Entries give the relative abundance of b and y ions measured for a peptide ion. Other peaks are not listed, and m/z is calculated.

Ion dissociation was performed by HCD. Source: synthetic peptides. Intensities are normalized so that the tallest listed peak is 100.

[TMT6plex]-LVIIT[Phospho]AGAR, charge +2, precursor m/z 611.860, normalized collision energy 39
343.254; 100 "b_1"
442.323; 86 "b_2"
555.407; 74 "b_3"
175.119; 73 "y_1"
374.215; 45 "y_4"
668.491; 17 "b_4"
303.178; 11 "y_3"
246.156; 7 "y_2"

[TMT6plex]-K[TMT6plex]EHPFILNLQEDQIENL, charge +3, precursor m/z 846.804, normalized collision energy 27
1026.070; 100 "b_13^2"
840.006; 69 "b_10^2"
962.041; 57 "b_12^2"
719.435; 56 "b_8^2"
775.977; 54 "b_9^2"
904.527; 40 "b_11^2"
662.413; 35 "b_7^2"
246.145; 32 "y_2"
605.871; 30 "b_6^2"
1082.612; 30 "b_14^2"
1147.133; 27 "b_15^2"
427.268; 21 "b_3^2"
549.329; 16 "b_5^2"
375.187; 15 "y_3"
853.530; 12 "b_3"
488.271; 6 "y_4"
132.102; 5 "y_1"
358.739; 2 "b_2^2"
616.330; 2 "y_5"
1097.651; 2 "b_5"
1204.155; 2 "b_16^2"
1210.735; 2 "b_6"
587.428; 1 "b_1"
1323.819; 1 "b_7"
1550.946; 1 "b_9"

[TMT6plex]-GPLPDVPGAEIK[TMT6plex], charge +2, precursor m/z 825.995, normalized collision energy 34
709.408; 100 "b_5"
843.514; 72 "y_6"
497.328; 40 "b_3"
376.276; 34 "y_1"
287.192; 30 "b_1"
1154.662; 25 "y_9"
942.582; 24 "y_7"
489.360; 22 "y_2"
808.477; 20 "b_6"
384.244; 13 "b_2"
618.402; 9 "y_3"
746.461; 8 "y_5"
1162.631; 8 "b_10"
689.440; 6 "y_4"
1033.588; 4 "b_9"
1364.799; 3 "y_11"
422.260; 2 "y_6^2"
962.551; 2 "b_8"
1057.609; 2 "y_8"
1275.715; 2 "b_11"
594.381; 1 "b_4"
905.529; 1 "b_7"
1267.746; 1 "y_10"

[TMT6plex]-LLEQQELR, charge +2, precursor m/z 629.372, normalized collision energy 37
288.203; 100 "y_2"
175.119; 81 "y_1"
585.381; 69 "b_3"
343.254; 58 "b_1"
970.541; 56 "b_6"
456.338; 48 "b_2"
915.489; 48 "y_7"
713.440; 45 "b_4"
841.498; 38 "b_5"
673.363; 34 "y_5"
802.405; 21 "y_6"
545.304; 7 "y_4"
417.246; 6 "y_3"

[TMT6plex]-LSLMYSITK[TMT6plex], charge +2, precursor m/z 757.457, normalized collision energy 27
343.254; 100 "b_1"
840.503; 79 "y_5"
674.411; 78 "b_4"
477.323; 67 "y_2"
677.440; 67 "y_4"
543.370; 62 "b_3"
1171.659; 62 "y_8"
376.276; 54 "y_1"
971.543; 51 "y_6"
837.474; 50 "b_5"
430.286; 47 "b_2"
590.407; 28 "y_3"
924.506; 21 "b_6"
1037.590; 21 "b_7"
1084.627; 19 "y_7"
1138.638; 14 "b_8"

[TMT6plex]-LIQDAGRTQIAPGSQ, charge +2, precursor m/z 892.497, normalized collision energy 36
388.183; 100 "y_4"
343.254; 95 "b_1"
699.424; 48 "b_4"
456.338; 34 "b_2"
1085.570; 30 "y_11"
234.108; 26 "y_2"
698.909; 25 "b_11^2"
459.220; 21 "y_5"
606.849; 21 "b_9^2"
147.076; 16 "y_1"
663.391; 16 "b_10^2"
584.397; 12 "b_3"
1441.739; 10 "y_14"
291.130; 9 "y_3"
1328.655; 9 "y_13"
1396.811; 9 "b_11"
1200.597; 7 "y_12"
770.461; 6 "b_5"
775.946; 6 "b_13^2"
819.462; 6 "b_14^2"
492.295; 5 "b_7^2"
1325.774; 4 "b_10"
747.435; 3 "b_12^2"
827.482; 3 "b_6"
957.511; 3 "y_9"
1014.533; 3 "y_10"
1212.690; 3 "b_9"
542.819; 2 "b_8^2"
1084.631; 1 "b_8"